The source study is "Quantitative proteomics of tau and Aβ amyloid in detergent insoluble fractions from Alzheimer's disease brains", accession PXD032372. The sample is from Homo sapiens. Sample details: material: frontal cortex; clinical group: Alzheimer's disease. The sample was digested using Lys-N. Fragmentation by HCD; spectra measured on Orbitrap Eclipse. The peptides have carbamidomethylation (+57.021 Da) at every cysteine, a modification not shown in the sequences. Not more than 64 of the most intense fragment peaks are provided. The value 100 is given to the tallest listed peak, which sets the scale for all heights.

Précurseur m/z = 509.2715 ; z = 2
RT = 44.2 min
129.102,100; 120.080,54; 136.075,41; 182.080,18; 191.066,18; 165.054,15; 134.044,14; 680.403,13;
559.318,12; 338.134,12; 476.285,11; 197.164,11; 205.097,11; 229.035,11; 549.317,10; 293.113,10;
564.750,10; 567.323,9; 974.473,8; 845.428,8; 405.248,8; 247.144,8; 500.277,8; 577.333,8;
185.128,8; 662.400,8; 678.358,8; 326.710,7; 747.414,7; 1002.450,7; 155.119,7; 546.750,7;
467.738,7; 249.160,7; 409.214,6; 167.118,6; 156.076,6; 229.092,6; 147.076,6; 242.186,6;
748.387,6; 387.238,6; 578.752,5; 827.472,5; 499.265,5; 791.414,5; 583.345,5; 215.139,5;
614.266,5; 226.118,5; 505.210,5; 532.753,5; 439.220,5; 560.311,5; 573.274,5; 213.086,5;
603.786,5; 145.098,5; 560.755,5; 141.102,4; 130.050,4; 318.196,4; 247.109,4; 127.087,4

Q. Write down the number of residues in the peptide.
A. Residues: 9.

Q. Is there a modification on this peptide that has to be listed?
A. Nope.

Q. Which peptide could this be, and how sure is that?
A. KSLHTLFGD
Posterior probability: 99%

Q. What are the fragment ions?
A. 120.08 is immonium F | 134.04 is y1 | 191.07 is y2 | 338.13 is y3 | 499.27 is internal-HTLF | 549.32 is b5-H2O | 567.32 is b5 | 662.40 is b6-H2O | 680.40 is b6 | 827.47 is b7